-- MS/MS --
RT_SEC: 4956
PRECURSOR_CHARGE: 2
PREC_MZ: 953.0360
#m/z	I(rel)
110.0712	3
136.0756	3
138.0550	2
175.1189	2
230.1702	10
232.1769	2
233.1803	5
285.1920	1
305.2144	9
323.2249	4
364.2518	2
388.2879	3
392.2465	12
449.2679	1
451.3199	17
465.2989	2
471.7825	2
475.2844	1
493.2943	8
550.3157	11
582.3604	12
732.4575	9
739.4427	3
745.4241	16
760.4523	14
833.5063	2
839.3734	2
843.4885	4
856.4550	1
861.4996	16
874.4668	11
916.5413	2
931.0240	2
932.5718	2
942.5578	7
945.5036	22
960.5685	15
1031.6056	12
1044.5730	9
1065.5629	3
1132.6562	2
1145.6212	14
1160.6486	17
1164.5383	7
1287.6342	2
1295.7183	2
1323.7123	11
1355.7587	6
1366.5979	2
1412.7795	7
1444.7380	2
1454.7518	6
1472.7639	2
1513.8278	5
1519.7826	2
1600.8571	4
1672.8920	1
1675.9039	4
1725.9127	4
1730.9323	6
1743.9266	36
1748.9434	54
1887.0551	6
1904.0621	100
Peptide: (+304.21)-STGPITVAEYMK(+304.21) (confidence 99%)
Modifications: a TMTpro tag on the N-terminus and a TMTpro tag on K12; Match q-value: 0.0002; Observed mass: 1904.057 Da
Ions assigned: 136.0756 (imm Y); 305.2144 (whole tag); 364.2518 (a1); 392.2465 (b1); 451.3199 (y1); 465.2989 (a2); 475.2844 (b2-H2O); 493.2943 (b2); 550.3157 (b3); 582.3604 (y2); 732.4575 (a5); 745.4241 (y3); 760.4523 (b5); 833.5063 (a6); 843.4885 (b6-H2O); 856.4550 (y4-H2O); 861.4996 (b6); 874.4668 (y4); 932.5718 (a7); 942.5578 (b7-H2O); 945.5036 (y5); 960.5685 (b7); 1031.6056 (b8); 1044.5730 (y6); 1132.6562 (a9); 1145.6212 (y7); 1160.6486 (b9); 1295.7183 (a10); 1323.7123 (b10); 1355.7587 (y9); 1412.7795 (y10); 1454.7518 (b11); 1513.8278 (y11)

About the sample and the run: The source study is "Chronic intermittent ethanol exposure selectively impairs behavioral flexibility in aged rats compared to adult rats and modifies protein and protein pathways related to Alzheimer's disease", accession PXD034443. The sample was sourced from Rattus norvegicus. Conditions of this sample: material: hippocampus; time: young adult (8 weeks old at start); tmt mix: ethanol gavage and water gavage rats; fraction: 6. Digestion enzyme: trypsin. For these measurements the instrument was Q Exactive HF.